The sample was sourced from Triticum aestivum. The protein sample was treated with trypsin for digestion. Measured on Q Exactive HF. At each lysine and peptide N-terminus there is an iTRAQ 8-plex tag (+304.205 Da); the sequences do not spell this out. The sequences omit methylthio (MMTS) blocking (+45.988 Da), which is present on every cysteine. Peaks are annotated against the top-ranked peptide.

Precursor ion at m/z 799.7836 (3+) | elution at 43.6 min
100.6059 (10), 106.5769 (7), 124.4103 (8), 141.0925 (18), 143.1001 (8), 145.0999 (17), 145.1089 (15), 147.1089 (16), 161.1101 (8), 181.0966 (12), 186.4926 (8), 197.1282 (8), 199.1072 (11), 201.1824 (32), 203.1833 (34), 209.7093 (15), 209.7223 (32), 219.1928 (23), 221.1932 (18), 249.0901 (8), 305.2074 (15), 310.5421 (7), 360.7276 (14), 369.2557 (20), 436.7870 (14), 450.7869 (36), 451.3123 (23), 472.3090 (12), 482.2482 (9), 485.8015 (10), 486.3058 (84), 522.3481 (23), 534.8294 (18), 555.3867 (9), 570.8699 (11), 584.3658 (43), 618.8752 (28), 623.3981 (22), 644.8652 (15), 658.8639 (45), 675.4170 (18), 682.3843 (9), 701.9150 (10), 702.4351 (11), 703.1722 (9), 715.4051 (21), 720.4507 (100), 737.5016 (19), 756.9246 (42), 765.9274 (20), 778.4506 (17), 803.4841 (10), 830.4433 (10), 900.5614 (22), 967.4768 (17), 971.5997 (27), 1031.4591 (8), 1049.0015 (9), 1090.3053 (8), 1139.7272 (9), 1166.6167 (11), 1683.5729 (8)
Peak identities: {"451.3123": "y1 +K", "522.3481": "y2 +A", "623.3981": "y3 +T", "720.4507": "y4 +P", "360.7276": "y4++", "737.5016": "b1 +K", "369.2557": "b1++", "900.5614": "b2 +Y", "450.7869": "b2++", "971.5997": "b3 +A", "486.3058": "b3++", "534.8294": "b4++ +P", "584.3658": "b5++ +V", "658.8639": "b6++ +C", "715.4051": "b7++ +I", "765.9274": "b8++ +T", "702.4351": "y4-H2O", "803.4841": "y5-CH4SO", "1166.6167": "y8-CH4SO", "756.9246": "b8-H2O++", "830.4433": "b9-H2O++", "778.4506": "parent-CH4SO+++", "181.0966": "internal-PT-H2O", "197.1282": "internal-PV", "199.1072": "internal-PT", "249.0901": "internal-TM[+15.9949]", "305.2074": "cleaved tag"}
What it could be:
* KYAPVCITM[+15.9949]PTAK (near certain, 99%)
Molecular formula: C86[13C]21H181N24[15N]3O27S3
Theoretical neutral mass: 2396.3398 Da
Bond coverage: 12 of 12
Order taken from the database: none